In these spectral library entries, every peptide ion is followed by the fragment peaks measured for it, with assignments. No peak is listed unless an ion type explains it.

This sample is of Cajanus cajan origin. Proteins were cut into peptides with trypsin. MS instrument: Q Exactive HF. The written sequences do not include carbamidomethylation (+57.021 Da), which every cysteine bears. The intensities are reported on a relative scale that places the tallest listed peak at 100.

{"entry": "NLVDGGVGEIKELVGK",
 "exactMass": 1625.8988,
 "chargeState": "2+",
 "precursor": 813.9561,
 "mz": [130.086, 147.113, 186.124, 200.139, 204.134, 228.134, 303.203, 310.176, 327.202, 329.146, 416.287, 545.329, 556.274, 593.349, 650.860, 673.425, 700.391, 786.510, 972.575, 1128.662, 1185.681, 1300.712, 1399.779],
 "intensity": [12, 14, 5, 100, 26, 60, 15, 9, 31, 5, 5, 10, 5, 4, 11, 13, 10, 14, 38, 12, 26, 57, 25],
 "ann": ["y1-NH3", "y1", "y2-H2O", "a2", "y2", "b2", "y3", "b3-NH3", "b3", "internal-VDGG", "y4", "y5", "b6", "y12^2+", "y13^2+", "y6", "y14^2+", "y7", "y9", "y11", "y12", "y13", "y14"]}
Match confidence: 99%

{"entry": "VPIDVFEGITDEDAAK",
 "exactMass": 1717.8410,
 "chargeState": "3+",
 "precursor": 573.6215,
 "mz": [130.086, 147.113, 183.150, 197.128, 211.144, 217.082, 289.187, 326.171, 425.239, 496.314, 524.310, 533.258, 648.283, 671.378, 749.330],
 "intensity": [14, 14, 37, 11, 16, 15, 18, 58, 62, 14, 39, 20, 63, 12, 100],
 "ann": ["y1-NH3", "y1", "internal-PI-CO", "b2", "internal-PI", "internal-TD", "y3", "internal-PID", "b4", "a5", "b5", "y5", "y6", "b6", "y7"]}
Match confidence: 99%

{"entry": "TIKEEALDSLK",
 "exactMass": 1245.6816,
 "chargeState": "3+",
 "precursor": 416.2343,
 "mz": [130.086, 147.113, 187.144, 215.139, 260.196, 298.139, 316.150, 330.129, 347.229, 369.176, 371.228, 387.187, 444.245, 454.265, 458.224, 462.256, 472.277, 508.271, 516.782, 575.340, 601.319, 646.374, 672.358, 775.418, 886.449, 904.461],
 "intensity": [54, 87, 100, 10, 19, 24, 15, 9, 44, 11, 8, 10, 8, 9, 21, 69, 12, 9, 10, 30, 9, 14, 17, 13, 9, 25],
 "ann": ["y1-NH3", "y1", "a2", "b2", "y2", "internal-LDS-H2O", "internal-LDS", "internal-EEA", "y3", "internal-KEE-H2O", "internal-IKE", "internal-KEE", "y4-H2O", "b4-H2O", "internal-KEEA", "y4", "b4", "y9-NH3^2+", "y9^2+", "y5", "b5", "y6", "b6", "y7", "y8-H2O", "y8"]}
Match confidence: 99%

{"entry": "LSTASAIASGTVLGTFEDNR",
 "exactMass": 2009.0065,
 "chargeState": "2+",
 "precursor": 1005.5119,
 "mz": [175.119, 201.123, 212.103, 230.113, 242.114, 254.150, 260.124, 272.135, 272.160, 284.160, 289.162, 331.161, 343.197, 355.197, 404.188, 442.229, 503.284, 513.267, 531.277, 533.232, 626.351, 644.360, 680.298, 781.347, 821.345, 838.368, 951.453, 1050.521, 1151.567, 1190.574, 1191.568, 1208.590, 1277.615, 1295.622, 1348.648, 1366.658, 1461.732, 1479.743, 1550.780, 1637.810],
 "intensity": [7, 3, 8, 3, 10, 7, 4, 8, 6, 11, 59, 3, 9, 8, 9, 6, 4, 18, 14, 5, 5, 4, 11, 9, 4, 42, 38, 18, 16, 4, 4, 45, 8, 70, 14, 100, 5, 37, 15, 17],
 "ann": ["y1", "b2", "internal-ASA-H2O", "internal-ASA", "internal-STA-H2O", "internal-SAI-H2O", "internal-STA", "y2-NH3", "internal-SAI", "b3-H2O", "y2", "internal-TASA", "internal-ASAI", "b4-H2O", "y3", "b5-H2O", "a6", "b6-H2O", "b6", "y4", "b7-H2O", "b7", "y5", "y6", "y7-NH3", "y7", "y8", "y9", "y10", "y11-H2O", "y11-NH3", "y11", "y12-H2O", "y12", "y13-H2O", "y13", "y14-H2O", "y14", "y15", "y16"]}
Match confidence: 99%